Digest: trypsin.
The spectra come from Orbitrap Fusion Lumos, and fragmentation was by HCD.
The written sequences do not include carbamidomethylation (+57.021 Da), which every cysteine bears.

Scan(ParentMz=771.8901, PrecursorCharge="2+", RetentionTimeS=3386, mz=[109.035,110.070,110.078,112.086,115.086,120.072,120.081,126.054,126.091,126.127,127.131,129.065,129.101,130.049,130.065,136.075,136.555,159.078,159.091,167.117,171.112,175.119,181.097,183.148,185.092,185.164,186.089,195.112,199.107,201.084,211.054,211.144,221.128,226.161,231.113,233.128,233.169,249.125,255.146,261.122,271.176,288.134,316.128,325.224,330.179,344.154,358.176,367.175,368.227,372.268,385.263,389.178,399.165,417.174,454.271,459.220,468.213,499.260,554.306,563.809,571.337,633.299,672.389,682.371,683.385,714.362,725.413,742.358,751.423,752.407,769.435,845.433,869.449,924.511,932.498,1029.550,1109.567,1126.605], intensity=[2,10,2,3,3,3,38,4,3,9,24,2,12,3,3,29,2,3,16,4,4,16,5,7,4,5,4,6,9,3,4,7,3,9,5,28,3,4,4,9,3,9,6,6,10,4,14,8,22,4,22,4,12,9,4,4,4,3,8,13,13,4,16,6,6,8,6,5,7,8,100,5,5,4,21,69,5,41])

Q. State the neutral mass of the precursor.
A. Result 1541.766 Da; calc: (m/z − 1.00728) × 2.

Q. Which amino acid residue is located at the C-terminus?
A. R, that is, arginine.

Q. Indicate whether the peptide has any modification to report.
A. Yes: cyclisation to pyroglutamate on the N-terminus.

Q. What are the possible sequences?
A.
1. [Gln->pyro-Glu]-QGFTPPYPTWPIR (0.99)

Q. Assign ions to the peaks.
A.
mz,ion
112.086,immonium R-NH3
120.081,immonium F
136.075,immonium Y
159.091,immonium W
167.117,int PP-CO
171.112,int TP-CO
175.119,y1
181.097,int TP-H2O
183.148,int PI-CO
195.112,int PP
199.107,int TP
211.144,int PI
221.128,int FT-CO
231.113,int FT-H2O
233.128,int PY-CO
249.125,int FT
261.122,int PY
271.176,y2-NH3
288.134,a3
316.128,b3
358.176,int PPY
368.227,y3-NH3
385.263,y3
399.165,b4-H2O
417.174,b4
459.220,int TPPY
554.306,y4-NH3
563.809,y9^2+
571.337,y4
672.389,y5
742.358,int PPYPTW
751.423,y6-H2O
752.407,y6-NH3
769.435,y6
932.498,y7
1029.550,y8
1109.567,y9-NH3
1126.605,y9

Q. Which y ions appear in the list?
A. y1, y3, y4, y5, y6, y7, y8 and y9.

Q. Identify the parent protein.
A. DUF87 domain-containing protein (KCV87_11965, A0AA45LBI1), residues 340 to 352.

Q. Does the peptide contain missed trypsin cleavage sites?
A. Missed sites: 0.